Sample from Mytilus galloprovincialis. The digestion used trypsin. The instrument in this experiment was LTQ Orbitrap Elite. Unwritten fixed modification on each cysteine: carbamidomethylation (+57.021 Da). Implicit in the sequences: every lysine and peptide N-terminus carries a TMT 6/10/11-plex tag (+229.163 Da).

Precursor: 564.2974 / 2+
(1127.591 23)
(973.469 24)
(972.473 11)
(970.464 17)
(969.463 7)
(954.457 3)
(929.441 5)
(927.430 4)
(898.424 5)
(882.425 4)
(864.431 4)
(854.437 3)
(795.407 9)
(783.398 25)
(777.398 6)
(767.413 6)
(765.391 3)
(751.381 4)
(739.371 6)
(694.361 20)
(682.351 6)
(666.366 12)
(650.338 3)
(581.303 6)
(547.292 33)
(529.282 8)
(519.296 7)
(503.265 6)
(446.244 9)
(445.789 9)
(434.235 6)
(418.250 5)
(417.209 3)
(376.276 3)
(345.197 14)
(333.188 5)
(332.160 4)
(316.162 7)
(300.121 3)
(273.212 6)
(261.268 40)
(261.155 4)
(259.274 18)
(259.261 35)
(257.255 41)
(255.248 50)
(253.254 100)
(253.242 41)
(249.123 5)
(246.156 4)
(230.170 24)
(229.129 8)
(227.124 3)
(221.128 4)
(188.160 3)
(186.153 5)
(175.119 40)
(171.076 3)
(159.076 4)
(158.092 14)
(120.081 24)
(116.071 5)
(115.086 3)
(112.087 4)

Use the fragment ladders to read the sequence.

Taking the precursor at m/z 564.2974 with its charge of 2+, we get a neutral mass of 1126.580 Da.

With water plus a proton (19.018) as the starting point, the y ladder from the C-terminus reads:
y1 175.119: +156.101 = R
y2 246.156: +71.037 = A
y3 333.188: +87.032 = S
y4 434.235: +101.047 = T
y5 581.303: +147.068 = F
y6 682.351: +101.048 = T
y7 783.398: +101.047 = T
Final y -> MH+: 344.19 = D with the terminal +229.16

Stepping through the b ions from the N-terminus, beginning from a proton (1.007):
b1 345.197: +344.190 = D with the terminal +229.16
b2 446.244: +101.047 = T
b3 547.292: +101.048 = T
b4 694.361: +147.069 = F
b5 795.407: +101.046 = T
Beyond the last b ion, up to the whole peptide (MH+, less water): 314.17 = a gap (residues unknown)

With a calculated mass of 1126.582 Da, DTTFTSAR is the matched peptide.

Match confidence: 0.99
Peak assignments: 175.119 (y1) | 246.156 (y2) | 333.188 (y3) | 434.235 (y4) | 581.303 (y5) | 682.351 (y6) | 783.398 (y7) | 345.197 (b1) | 446.244 (b2) | 547.292 (b3) | 694.361 (b4) | 795.407 (b5) | 158.092 (y1-NH3) | 229.129 (y2-NH3) | 316.162 (y3-NH3) | 417.209 (y4-NH3) | 765.391 (y7-H2O) | 529.282 (b3-H2O) | 777.398 (b5-H2O) | 864.431 (b6-H2O) | 418.250 (a2) | 519.296 (a3) | 666.366 (a4) | 767.413 (a5) | 1127.591 (prec) | 112.087 (immonium R-NH3) | 120.081 (immonium F) | 230.170 (cleaved tag)